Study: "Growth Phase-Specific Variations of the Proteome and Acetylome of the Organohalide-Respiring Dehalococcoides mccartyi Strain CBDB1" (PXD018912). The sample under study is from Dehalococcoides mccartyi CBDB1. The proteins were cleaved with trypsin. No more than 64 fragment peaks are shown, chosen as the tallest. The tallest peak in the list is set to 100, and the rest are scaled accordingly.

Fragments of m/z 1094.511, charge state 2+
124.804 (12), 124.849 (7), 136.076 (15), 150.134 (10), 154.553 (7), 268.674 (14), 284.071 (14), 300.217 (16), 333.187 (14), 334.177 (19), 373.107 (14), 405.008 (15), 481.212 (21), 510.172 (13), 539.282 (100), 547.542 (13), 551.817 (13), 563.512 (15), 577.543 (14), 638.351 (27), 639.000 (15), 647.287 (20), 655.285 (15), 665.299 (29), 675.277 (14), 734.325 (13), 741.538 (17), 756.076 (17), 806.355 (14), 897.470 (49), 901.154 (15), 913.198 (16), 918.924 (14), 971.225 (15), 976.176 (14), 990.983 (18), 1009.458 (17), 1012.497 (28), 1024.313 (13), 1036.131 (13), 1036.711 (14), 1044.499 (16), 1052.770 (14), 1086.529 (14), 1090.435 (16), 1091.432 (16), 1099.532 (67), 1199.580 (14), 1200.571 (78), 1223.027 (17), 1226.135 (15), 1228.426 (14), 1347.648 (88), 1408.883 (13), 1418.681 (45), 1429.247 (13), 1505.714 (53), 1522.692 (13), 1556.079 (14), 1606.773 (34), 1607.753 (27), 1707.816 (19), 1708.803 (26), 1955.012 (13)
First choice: VAYM[Oxidation]TTSAFTSDGTTVGTSFK
P(correct): 99%
Modifications: oxidation on M4
Chemical formula: C95H146N22O35S
Calculated mass: 2187.0042 Da
Matched intensity: 51%
Backbone bonds with an ion: 13 of 20
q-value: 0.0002
Source protein: Conserved domain protein (cbdbA1368, A0A916NZY3)
Taxon: Dehalococcoides mccartyi
Neutral mass: 2187.007 Da
Order not shown by the fragments: V1-A2, G13-T15, G17-K21
Peak annotations:
124.804 12 unknown
124.849 7 unknown
136.076 15 imm Y
150.134 10 unknown
154.553 7 unknown
268.674 14 unknown
284.071 14 unknown
300.217 16 unknown
333.187 14 unknown
334.177 19 b3
373.107 14 unknown
405.008 15 unknown
481.212 21 b4
510.172 13 unknown
539.282 100 y5
547.542 13 unknown
551.817 13 unknown
563.512 15 unknown
577.543 14 unknown
638.351 27 y6
639.000 15 unknown
647.287 20 unknown
655.285 15 unknown
665.299 29 b6-18
675.277 14 unknown
734.325 13 unknown
741.538 17 unknown
756.076 17 unknown
806.355 14 unknown
897.470 49 y9
901.154 15 unknown
913.198 16 unknown
918.924 14 y18-18(2+)
971.225 15 unknown
976.176 14 unknown
990.983 18 unknown
1009.458 17 y19(2+)
1012.497 28 y10
1024.313 13 unknown
1036.131 13 unknown
1036.711 14 unknown
1044.499 16 unknown
1052.770 14 unknown
1086.529 14 unknown
1090.435 16 unknown
1091.432 16 unknown
1099.532 67 y11
1199.580 14 unknown
1200.571 78 y12
1223.027 17 unknown
1226.135 15 unknown
1228.426 14 unknown
1347.648 88 y13
1408.883 13 unknown
1418.681 45 y14
1429.247 13 unknown
1505.714 53 y15
1522.692 13 unknown
1556.079 14 unknown
1606.773 34 y16
1607.753 27 unknown
1707.816 19 y17
1708.803 26 unknown
1955.012 13 unknown